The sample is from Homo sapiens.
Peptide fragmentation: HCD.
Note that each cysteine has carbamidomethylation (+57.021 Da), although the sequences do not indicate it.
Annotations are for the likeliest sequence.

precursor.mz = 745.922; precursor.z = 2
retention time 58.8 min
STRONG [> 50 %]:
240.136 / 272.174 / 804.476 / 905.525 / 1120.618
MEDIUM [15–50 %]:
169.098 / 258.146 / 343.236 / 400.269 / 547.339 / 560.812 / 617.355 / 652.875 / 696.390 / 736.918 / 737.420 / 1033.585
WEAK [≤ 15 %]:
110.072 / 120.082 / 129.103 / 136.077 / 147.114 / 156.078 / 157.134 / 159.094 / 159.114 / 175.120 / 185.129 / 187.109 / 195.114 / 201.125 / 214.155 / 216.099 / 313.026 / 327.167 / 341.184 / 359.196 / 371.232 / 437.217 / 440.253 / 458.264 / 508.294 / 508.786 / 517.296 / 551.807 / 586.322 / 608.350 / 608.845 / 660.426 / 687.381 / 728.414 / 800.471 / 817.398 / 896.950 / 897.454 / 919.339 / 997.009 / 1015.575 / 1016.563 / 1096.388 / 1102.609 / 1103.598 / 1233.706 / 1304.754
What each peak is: 120.08 [immonium F] | 157.13 [int(AL-CO)] | 159.11 [a2] | 169.10 [b2-H2O] | 175.12 [y1] | 185.13 [int(AL)] | 187.11 [b2] | 201.13 [int(LS)] | 216.10 [int(SQ)] | 240.14 [b3-H2O] | 258.15 [b3] | 272.17 [y2] | 343.24 [a4] | 359.20 [int(SALS)] | 371.23 [b4] | 400.27 [y3] | 440.25 [b5-H2O] | 458.26 [b5] | 508.29 [y9-H2O++] | 508.79 [y9-NH3++] | 517.30 [y9++] | 547.34 [y4] | 551.81 [y10-H2O++] | 560.81 [y10++] | 586.32 [b6] | 608.35 [y11-H2O++] | 608.85 [y11-NH3++] | 617.36 [y11++] | 652.88 [y12++] | 660.43 [y5] | 687.38 [y13-H2O++] | 696.39 [y13++] | 736.92 [parent-H2O++] | 737.42 [parent-H2O++ 13C] | 804.48 [y7] | 905.53 [y8] | 1015.58 [y9-H2O] | 1016.56 [y9-NH3] | 1033.59 [y9] | 1102.61 [y10-H2O] | 1103.60 [y10-NH3] | 1120.62 [y10] | 1233.71 [y11]
Likeliest peptide: VSALSQTGSLFKPR
Assignment confidence: secure
Elemental formula: C66H111N19O20 | Monoisotopic mass: 1489.8253 Da | Intensity explained: 87% | Bond coverage: 12 of 13 | Observed mass: 1489.829 Da | Residues whose order the peaks leave open: G8-S9